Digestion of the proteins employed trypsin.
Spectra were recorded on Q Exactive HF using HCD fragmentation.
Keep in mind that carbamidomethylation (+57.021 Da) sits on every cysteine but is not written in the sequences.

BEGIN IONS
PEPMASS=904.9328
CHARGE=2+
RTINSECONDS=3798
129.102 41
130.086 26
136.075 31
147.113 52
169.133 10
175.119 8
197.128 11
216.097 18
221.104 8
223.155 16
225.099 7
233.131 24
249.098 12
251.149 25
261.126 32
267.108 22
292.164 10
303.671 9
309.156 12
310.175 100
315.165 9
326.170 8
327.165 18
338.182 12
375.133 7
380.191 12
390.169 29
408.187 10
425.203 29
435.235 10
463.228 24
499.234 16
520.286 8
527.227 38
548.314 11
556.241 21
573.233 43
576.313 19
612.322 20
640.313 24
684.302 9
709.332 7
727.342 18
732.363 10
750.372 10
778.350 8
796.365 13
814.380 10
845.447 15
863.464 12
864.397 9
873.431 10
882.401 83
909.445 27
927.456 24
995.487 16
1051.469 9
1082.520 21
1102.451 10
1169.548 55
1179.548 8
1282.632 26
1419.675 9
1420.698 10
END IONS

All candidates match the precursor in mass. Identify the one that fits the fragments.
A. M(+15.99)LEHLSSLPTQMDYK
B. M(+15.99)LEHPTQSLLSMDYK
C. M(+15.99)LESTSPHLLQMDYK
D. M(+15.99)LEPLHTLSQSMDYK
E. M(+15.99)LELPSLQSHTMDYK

The answer is M(+15.99)LEHLSSLPTQMDYK, option A.

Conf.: 99%
Peaks accounted for: y(1) at 147.113, y(2) at 310.175, y(3) at 425.203, y(4) at 556.241, y(5) at 684.302, y(7) at 882.401, y(8) at 995.487, y(9) at 1082.520, y(10) at 1169.548, y(11) at 1282.632, b(2) at 261.126, b(3) at 390.169, b(4) at 527.227, b(5) at 640.313, b(6) at 727.342, b(7) at 814.380, b(8) at 927.456, y(1)-H2O at 129.102, y(1)-NH3 at 130.086, y(2)-H2O at 292.164, y(7)-H2O at 864.397, b(2)-CH4SO at 197.128, b(3)-CH4SO at 326.170, b(4)-CH4SO at 463.228, b(5)-CH4SO at 576.313, b(6)-H2O at 709.332, b(7)-CH4SO at 750.372, b(7)-H2O at 796.365, b(8)-CH4SO at 863.464, b(8)-H2O at 909.445, a(2) at 233.131, a(4) at 499.234, HL-CO internal at 223.155, EH-H2O internal at 249.098, HL internal at 251.149, EH internal at 267.108, PTQ-H2O internal at 309.156, PTQ internal at 327.165, HLS internal at 338.182, QMD internal at 375.133, LEH internal at 380.191, PTQMD internal at 573.233, imm Y at 136.075